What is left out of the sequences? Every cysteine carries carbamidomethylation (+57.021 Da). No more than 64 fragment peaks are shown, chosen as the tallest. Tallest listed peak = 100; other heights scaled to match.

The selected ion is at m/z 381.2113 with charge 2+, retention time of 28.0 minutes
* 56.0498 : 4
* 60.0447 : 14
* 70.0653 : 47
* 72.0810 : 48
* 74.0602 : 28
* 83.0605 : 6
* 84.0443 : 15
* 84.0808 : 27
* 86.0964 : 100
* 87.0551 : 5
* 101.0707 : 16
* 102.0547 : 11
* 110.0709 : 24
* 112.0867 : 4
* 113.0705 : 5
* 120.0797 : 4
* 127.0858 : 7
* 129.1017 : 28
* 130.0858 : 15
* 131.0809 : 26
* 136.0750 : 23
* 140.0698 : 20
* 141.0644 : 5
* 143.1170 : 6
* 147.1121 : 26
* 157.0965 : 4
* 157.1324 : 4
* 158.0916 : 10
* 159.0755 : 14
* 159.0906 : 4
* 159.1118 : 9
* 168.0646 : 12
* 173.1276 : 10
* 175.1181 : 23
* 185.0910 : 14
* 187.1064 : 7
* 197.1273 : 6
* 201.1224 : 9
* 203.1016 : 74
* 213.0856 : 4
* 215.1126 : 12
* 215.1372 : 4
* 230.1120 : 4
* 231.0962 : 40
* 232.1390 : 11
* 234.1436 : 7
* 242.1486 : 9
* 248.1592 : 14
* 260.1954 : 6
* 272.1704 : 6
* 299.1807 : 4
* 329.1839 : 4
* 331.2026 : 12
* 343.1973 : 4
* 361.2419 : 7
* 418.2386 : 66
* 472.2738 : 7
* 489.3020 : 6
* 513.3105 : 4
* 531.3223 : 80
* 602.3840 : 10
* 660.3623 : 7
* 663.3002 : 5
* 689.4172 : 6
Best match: TEISVGR
Conf.: confident, 99%
Modified residues: none | Monoisotopic mass: 760.4079 Da | Intensity explained: 59% | Neutral mass: 760.408 Da
Peak assignments: imm. S (60.0447), imm. V (72.0810), a1 (74.0602), imm. E-H2O (84.0443), imm. L/I (86.0964), imm. E (102.0547), imm. R-NH3 (112.0867), internal VG-CO (129.1017), internal VG (157.0965), y1-NH3 (158.0916), internal SV-CO (159.1118), internal IS-CO (173.1276), y1 (175.1181), internal SV (187.1064), internal IS (201.1224), a2 (203.1016), b2-H2O (213.0856), y2-NH3 (215.1126), b2 (231.0962), y2 (232.1390), y4 (418.2386), y5-H2O (513.3105), y5 (531.3223), y6 (660.3623)

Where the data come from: Organism(s): Mytilus edulis. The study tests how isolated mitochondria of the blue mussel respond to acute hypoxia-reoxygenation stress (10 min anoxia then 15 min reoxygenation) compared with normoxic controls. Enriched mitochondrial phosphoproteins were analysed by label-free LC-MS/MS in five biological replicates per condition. Recorded for this sample: material: digestive gland mitochondria; extract: phosphoprotein enrichment; treatment: hypoxia-reoxygenation (10 min anoxia, 15 min reoxygenation). Cleaved with trypsin. What were the spectra measured on? Q Exactive.